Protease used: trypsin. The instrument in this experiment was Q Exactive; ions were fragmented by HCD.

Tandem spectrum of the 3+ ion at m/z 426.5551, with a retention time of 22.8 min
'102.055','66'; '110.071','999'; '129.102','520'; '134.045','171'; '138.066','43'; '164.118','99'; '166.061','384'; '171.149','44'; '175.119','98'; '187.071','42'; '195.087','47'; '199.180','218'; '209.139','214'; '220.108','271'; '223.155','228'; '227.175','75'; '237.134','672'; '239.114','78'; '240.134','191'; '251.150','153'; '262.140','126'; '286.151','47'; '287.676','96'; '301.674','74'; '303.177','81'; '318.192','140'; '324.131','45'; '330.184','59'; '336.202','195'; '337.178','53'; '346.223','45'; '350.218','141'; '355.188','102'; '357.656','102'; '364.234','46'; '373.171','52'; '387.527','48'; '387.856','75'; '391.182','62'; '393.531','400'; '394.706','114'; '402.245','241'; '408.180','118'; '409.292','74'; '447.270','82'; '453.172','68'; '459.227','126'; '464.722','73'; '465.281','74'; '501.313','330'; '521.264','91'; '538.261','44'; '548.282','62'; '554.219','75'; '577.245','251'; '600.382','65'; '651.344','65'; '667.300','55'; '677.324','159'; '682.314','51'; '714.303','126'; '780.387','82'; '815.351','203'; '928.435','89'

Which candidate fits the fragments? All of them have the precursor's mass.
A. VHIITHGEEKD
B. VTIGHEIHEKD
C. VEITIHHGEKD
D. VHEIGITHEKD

A, VHIITHGEEKD. The number of matched b and y ions is 13 for A, 3 for B, 3 for C and 6 for D.

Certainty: confident
Peaks accounted for: Imm-E 102.055 | Imm-H 110.071 | y1 134.045 | a2 209.139 | b2 237.134 | y2 262.140 | internal HGE 324.131 | b3 350.218 | y6^2 357.656 | internal HII 364.234 | y3-18 373.171 | y3 391.182 | y10^3 393.531 | y7^2 408.180 | internal HGEE 453.172 | y8^2 464.722 | internal HIIT 465.281 | y9^2 521.264 | y5 577.245 | y6 714.303 | y7 815.351 | y8 928.435